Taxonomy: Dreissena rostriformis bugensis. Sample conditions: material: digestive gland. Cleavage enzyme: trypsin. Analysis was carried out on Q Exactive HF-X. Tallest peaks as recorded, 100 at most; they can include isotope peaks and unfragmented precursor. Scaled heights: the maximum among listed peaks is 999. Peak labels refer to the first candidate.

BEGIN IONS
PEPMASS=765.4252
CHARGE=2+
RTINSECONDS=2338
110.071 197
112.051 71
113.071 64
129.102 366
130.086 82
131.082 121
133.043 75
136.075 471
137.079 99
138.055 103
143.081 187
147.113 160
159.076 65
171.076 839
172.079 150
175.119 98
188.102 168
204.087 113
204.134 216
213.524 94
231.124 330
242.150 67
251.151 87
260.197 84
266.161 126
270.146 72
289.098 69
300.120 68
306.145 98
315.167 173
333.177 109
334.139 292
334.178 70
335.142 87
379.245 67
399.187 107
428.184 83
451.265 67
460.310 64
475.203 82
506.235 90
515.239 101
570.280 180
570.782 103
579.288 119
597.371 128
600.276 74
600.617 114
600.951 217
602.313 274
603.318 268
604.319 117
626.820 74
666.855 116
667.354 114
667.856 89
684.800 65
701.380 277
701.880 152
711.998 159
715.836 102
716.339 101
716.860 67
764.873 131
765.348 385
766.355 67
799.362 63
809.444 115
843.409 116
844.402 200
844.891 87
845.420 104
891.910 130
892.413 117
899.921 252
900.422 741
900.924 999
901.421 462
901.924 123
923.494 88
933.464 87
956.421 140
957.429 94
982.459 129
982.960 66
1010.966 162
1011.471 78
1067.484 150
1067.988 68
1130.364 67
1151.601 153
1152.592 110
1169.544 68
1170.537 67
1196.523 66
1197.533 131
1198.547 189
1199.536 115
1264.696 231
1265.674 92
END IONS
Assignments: 147.113 (y1 +K); 260.197 (y2 +I); 460.310 (y4 +SI); 597.371 (y5 +H); 809.444 (y7 +PD); 923.494 (y8 +N); 1151.601 (y10 +EV); 1264.696 (y11 +L); 701.380 (y12++ +H); 266.161 (b2 +KH); 379.245 (b3 +L); 933.464 (b8); 579.288 (b10++ +HS); 129.102 (y1-H2O); 130.086 (y1-NH3); 570.280 (b10-H2O++); 626.820 (b11-H2O++); 110.071 (Imm-H); 570.782 (b10-H2O++ isotope); 701.880 (y12++ isotope)
Leading candidate: KHLEVNPDHSIIK
Chance of being right: 0.99
Chemical formula: C68H112N20O20
Calculated mass: 1528.8362 Da
Matched intensity: 18%
Cleavages seen: 10 of 12
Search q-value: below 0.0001
Source protein: Histidine kinase/HSP90-like ATPase domain-containing protein (DPMN_094843, A0A9D4L5F0)